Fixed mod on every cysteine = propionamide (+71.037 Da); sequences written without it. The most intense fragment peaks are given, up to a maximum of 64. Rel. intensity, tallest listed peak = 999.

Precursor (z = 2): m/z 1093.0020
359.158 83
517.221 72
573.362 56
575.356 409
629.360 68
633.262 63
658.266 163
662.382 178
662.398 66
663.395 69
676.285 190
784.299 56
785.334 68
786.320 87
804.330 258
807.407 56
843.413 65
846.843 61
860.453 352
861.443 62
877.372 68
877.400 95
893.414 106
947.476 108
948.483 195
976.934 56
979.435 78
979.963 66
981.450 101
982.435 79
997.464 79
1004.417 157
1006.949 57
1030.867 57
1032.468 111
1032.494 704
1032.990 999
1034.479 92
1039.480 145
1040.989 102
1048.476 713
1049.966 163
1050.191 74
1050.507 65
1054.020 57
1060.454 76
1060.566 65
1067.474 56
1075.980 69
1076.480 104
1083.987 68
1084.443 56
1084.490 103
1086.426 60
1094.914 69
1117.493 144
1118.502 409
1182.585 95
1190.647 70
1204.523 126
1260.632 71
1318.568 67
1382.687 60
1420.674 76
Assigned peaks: no ion series assigned
Proposed sequence: unassigned

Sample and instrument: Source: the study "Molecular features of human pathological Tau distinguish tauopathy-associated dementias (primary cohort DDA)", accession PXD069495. The sample analysed here came from Homo sapiens. Sample conditions: material: cerebral cortex; clinical group: chronic traumatic encephalopathy; extract: sarkosyl-insoluble fraction. Enzyme used for proteolysis: trypsin. Acquisition instrument: timsTOF Pro.